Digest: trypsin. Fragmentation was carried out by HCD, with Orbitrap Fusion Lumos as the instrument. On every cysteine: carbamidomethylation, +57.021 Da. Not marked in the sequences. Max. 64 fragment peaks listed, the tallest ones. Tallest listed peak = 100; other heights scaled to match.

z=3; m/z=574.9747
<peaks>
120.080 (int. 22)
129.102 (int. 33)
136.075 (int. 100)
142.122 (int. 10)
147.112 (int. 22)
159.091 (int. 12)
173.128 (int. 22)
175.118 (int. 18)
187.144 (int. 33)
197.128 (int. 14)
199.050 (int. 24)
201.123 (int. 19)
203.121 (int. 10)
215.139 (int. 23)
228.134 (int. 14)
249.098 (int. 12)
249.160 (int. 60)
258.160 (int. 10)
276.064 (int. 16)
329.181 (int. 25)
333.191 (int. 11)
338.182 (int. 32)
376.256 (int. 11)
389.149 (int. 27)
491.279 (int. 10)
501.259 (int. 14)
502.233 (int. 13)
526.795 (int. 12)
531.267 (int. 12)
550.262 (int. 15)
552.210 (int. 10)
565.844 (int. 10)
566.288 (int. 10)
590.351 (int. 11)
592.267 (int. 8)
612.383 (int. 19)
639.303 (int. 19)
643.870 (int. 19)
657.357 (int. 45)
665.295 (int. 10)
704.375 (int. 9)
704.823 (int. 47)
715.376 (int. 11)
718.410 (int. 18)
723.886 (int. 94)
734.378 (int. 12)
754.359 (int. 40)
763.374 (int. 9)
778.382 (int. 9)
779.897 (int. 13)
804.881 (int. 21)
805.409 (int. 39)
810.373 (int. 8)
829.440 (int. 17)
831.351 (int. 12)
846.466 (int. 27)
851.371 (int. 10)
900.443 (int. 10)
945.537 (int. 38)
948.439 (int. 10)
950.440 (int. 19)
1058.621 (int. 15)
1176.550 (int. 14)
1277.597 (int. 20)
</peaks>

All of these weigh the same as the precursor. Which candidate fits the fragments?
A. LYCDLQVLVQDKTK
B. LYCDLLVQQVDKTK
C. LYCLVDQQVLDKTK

Choice B (LYCDLLVQQVDKTK). Matched b and y ion counts: 10 for A, 14 for B and 7 for C.

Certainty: confident
Peaks accounted for:
129.10	y(1)-H2O
136.08	imm. Y
147.11	y(1)
249.16	a(2)
376.26	y(3)
389.15	int. CDL
491.28	y(4)
502.23	int. CDLL
552.21	b(4)
590.35	y(5)
643.87	y(11)++
665.30	b(5)
715.38	y(12)-NH3++
718.41	y(6)
723.89	y(12)++
778.38	b(6)
779.90	b(13)-H2O++
805.41	y(13)++
829.44	y(7)-NH3
846.47	y(7)
945.54	y(8)
1058.62	y(9)